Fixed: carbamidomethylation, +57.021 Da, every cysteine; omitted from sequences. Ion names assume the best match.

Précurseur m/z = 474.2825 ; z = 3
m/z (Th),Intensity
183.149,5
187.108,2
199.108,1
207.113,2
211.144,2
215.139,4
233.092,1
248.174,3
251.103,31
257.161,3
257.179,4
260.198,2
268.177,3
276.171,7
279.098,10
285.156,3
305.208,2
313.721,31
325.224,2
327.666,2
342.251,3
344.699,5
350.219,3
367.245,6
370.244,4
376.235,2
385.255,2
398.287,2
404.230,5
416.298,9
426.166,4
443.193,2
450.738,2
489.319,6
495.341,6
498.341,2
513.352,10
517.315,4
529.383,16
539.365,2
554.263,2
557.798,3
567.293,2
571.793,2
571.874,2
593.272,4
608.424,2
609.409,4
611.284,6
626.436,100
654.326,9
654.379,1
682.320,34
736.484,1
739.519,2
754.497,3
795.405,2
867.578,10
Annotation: y2 260.198, y3 416.298, y4 529.383, y5 626.436, y5(2+) 313.721, y6 739.519, y8 867.578, y9(2+) 498.341, y10(2+) 571.874, b2 279.098, b3 426.166, b4 554.263, b5 611.284, b6 682.320, b7 795.405, y3-H2O 398.287, y5-NH3 609.409, y5-NH3(2+) 305.208, b5-H2O 593.272, a2 251.103, a6 654.326, int IP-CO 183.149, int IP 211.144, int FK-CO 248.174, int KGA 257.161, int FK 276.171, int PIR 367.245, int KGAI 370.244, int FKGA 404.230, int PIRK 495.341
Best candidate: DYFKGAIPIRKL, 99%
Chemical formula: C68H109N17O16
Theoretical neutral mass: 1419.8238 Da
Cleavages seen: 9 of 11

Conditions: MHC-II (I-Ab) complexes were immunoprecipitated with Y-3P antibody, acid-eluted and cleaned by SCX and C18 solid-phase extraction. Bacterial pellets were lysed in SDC and digested with Lys-C/trypsin. Nano-LC C18 reversed phase with positive-mode HCD DDA on a Q Exactive. No protease was used to prepare these peptides. Measured on Q Exactive.